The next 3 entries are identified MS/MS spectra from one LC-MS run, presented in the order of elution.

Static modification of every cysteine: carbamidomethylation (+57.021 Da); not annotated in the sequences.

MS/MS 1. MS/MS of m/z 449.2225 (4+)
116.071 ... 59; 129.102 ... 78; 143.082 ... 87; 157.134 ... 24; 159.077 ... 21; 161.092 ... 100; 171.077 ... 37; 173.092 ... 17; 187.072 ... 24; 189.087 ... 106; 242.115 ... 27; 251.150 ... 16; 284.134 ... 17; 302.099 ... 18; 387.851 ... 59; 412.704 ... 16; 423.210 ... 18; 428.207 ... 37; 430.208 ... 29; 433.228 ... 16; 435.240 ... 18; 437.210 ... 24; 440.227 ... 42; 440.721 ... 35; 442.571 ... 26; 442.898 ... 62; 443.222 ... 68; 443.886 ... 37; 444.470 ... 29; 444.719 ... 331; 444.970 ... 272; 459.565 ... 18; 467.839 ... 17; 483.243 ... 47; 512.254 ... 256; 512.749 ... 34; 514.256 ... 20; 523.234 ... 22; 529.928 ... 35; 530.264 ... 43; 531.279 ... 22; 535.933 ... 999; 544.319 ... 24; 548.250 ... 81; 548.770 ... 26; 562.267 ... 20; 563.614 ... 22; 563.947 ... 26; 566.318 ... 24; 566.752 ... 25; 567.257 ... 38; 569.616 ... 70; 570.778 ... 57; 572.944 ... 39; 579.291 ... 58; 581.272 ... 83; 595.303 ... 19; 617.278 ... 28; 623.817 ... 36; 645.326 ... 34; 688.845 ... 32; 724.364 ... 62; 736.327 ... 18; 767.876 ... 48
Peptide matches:
1. STASASPRSCLKPSCGK | 99%
Precursor mass error: +2.7 ppm | Matched intensity: 65%
Fragment ions:
m/z 548.250: y5
m/z 645.326: y11^2
m/z 688.845: y12^2 +S
m/z 459.565: y12^3
m/z 724.364: y13^2 +A
m/z 483.243: y13^3
m/z 767.876: y14^2 +S
m/z 512.254: y14^3
m/z 535.933: y15^3 +A
m/z 569.616: y16^3 +T
m/z 189.087: b2 +ST
m/z 423.210: b9^2
m/z 623.817: b12^2 +CLK
m/z 129.102: y1-18
m/z 171.077: b2-18
m/z 242.115: b3-18
m/z 161.092: a2
m/z 444.719: parent-18^4
m/z 444.970: parent-17^4
m/z 159.077: internal-AS
m/z 173.092: internal-TA

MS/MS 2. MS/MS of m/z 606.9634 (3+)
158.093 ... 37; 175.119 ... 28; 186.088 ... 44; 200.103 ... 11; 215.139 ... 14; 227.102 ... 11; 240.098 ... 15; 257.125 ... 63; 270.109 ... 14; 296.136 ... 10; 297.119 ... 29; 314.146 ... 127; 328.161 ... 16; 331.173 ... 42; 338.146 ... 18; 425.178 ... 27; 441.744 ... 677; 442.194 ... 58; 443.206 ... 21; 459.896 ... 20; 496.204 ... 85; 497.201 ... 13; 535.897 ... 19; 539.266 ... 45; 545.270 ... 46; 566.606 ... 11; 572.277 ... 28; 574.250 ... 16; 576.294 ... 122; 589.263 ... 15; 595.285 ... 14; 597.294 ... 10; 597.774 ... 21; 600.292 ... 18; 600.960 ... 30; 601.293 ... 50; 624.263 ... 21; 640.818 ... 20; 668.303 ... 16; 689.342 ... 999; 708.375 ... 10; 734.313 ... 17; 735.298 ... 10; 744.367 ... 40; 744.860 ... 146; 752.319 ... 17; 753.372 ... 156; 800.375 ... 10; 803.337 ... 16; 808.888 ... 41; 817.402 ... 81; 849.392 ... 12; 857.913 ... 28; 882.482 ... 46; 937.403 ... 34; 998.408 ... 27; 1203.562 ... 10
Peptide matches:
1. NAQQPEPGDPREIPDR | 90%
Precursor mass error: +1.5 ppm | Matched intensity: 84%
Fragment ions:
m/z 175.119: y1 +R
m/z 882.482: y7
m/z 441.744: y7^2
m/z 576.294: y10^2 +PGD
m/z 640.818: y11^2 +E
m/z 689.342: y12^2 +P
m/z 753.372: y13^2 +Q
m/z 817.402: y14^2 +Q
m/z 545.270: y14^3
m/z 186.088: b2 +NA
m/z 314.146: b3 +Q
m/z 668.303: b6 +QPE
m/z 937.403: b9 +PGD
m/z 744.367: y13-18^2
m/z 744.860: y13-17^2
m/z 808.888: y14-17^2
m/z 296.136: b3-18
m/z 297.119: b3-17
m/z 425.178: b4-17
m/z 158.093: a2
m/z 600.960: parent-18^3
m/z 601.293: parent-17^3
m/z 200.103: internal-AQ
m/z 227.102: internal-PE
m/z 257.125: internal-QQ
m/z 270.109: internal-PGD
m/z 328.161: internal-AQQ
m/z 496.204: internal-PEPGD

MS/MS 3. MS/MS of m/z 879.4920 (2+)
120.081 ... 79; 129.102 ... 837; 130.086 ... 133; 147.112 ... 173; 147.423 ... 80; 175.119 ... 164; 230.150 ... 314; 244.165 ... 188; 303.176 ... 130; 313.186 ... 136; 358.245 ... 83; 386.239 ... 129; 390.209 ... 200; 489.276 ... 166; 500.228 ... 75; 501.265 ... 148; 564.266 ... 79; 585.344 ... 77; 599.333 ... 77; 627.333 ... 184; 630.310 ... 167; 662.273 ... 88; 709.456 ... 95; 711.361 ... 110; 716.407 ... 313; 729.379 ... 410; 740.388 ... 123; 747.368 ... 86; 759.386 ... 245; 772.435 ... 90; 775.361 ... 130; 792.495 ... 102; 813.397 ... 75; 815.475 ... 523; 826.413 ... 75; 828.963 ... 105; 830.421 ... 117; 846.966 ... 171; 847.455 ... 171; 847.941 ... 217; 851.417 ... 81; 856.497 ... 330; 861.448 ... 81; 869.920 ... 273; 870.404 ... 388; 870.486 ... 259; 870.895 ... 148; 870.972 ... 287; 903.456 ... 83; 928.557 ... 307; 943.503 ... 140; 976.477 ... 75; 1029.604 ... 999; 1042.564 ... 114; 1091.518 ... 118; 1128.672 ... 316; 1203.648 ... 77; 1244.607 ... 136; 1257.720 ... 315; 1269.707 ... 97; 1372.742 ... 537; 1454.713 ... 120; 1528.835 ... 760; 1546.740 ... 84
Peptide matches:
1. TKGVDEVTIVNIVTNR | 99%
Precursor mass error: +0.6 ppm | Matched intensity: 56%
Fragment ions:
m/z 175.119: y1 +R
m/z 390.209: y3 +TN
m/z 489.276: y4 +V
m/z 716.407: y6 +NI
m/z 815.475: y7 +V
m/z 928.557: y8 +I
m/z 1029.604: y9 +T
m/z 1128.672: y10 +V
m/z 1257.720: y11 +E
m/z 1372.742: y12 +D
m/z 1528.835: y14 +GV
m/z 828.963: y15^2 +K
m/z 230.150: b2 +TK
m/z 386.239: b4 +GV
m/z 501.265: b5 +D
m/z 630.310: b6 +E
m/z 729.379: b7 +V
m/z 830.421: b8 +T
m/z 943.503: b9 +I
m/z 1042.564: b10 +V
m/z 1269.707: b12 +NI
m/z 585.344: y5-17
m/z 711.361: b7-18
m/z 813.397: b8-17
m/z 358.245: a4
m/z 870.486: parent-18^2
m/z 870.972: parent-17^2

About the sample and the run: Experimental condition: run type: standard. Peptides were fragmented with HCD. The sample consists of synthetic peptides.